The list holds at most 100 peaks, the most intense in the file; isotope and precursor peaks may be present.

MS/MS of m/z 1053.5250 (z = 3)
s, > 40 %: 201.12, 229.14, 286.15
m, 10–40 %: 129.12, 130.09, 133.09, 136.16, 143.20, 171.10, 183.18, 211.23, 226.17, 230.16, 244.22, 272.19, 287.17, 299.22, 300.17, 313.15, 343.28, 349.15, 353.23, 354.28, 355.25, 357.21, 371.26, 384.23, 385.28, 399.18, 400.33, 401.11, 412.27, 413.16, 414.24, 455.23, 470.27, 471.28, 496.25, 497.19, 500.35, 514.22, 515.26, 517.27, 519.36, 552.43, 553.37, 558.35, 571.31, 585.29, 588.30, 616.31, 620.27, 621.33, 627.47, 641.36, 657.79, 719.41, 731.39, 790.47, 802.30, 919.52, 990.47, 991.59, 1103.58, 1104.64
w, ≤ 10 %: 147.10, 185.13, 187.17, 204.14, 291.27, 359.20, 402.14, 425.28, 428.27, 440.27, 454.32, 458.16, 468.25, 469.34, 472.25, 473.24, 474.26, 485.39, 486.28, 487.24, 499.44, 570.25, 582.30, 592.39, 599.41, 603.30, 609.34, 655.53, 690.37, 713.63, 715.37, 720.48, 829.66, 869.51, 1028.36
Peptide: DLGLDLADNTADVDKPLSDSLAEAVTGLSDK
How sure: very high
Molecular formula: C133H220N34O54; Monoisotopic mass: 3157.5514 Da; Mass error: +0.6 ppm; Share of listed intensity explained: 38%; Bond coverage: 13 of 30
Ion assignments:
b3: 286.15
a2: 201.12
b2: 229.14
y6: 620.27
y3: 349.15
b5: 514.22
y5: 519.36
y11: 1103.58
y10: 990.47
b4: 399.18
y8: 790.47
y1-H2O: 129.12
y6 M+1: 621.33
y7: 719.41
y10 M+1: 991.59
y9: 919.52
b5 M+1: 515.26
y11 M+1: 1104.64
y6-NH3: 603.30
y1: 147.10
b6-H2O: 609.34
y7 M+1: 720.48

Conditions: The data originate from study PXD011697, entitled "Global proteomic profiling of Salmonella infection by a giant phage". Source species: Salmonella phage SPN3US. Protein cleavage by trypsin. Source instrument: Orbitrap Fusion Lumos. Fragments were measured at unit resolution, so match them within 0.5 m/z.